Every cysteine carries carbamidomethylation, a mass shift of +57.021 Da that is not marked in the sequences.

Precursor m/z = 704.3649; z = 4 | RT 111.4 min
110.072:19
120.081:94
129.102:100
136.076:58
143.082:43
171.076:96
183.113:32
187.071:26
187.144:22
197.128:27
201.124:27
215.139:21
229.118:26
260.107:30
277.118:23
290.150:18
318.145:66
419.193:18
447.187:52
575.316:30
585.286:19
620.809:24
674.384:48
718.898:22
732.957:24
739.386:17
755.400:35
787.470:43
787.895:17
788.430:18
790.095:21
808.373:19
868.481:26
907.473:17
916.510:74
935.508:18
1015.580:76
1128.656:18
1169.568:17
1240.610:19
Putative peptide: [Delta:H(2)C(2)]-SGFEPASLKEEVGEEAIVELVENGKK
Confidence: 0.40
Measured neutral mass: 2813.430 Da
Ion assignments: 120.08 immonium F; 129.10 y1-H2O; 143.08 a2; 171.08 b2; 183.11 SL-H2O internal; 187.07 GE internal; 201.12 SL internal; 229.12 EV internal; 277.12 FE internal; 290.15 a3; 318.15 b3; 419.19 a4; 447.19 b4; 575.32 y5; 674.38 y6; 787.47 y7; 790.10 y22+++; 808.37 b15++; 916.51 y8; 1015.58 y9; 1128.66 y10

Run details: Derived from Homo sapiens. Recorded for this sample: strain: LN308 glioblastoma cell line; material: conditioned medium (secretome); medium: serum-free DMEM; extract: ethanol-precipitated proteins, tryptic digest. Proteolysis: trypsin. The fragmentation method was HCD, and the measurements were made on Q Exactive.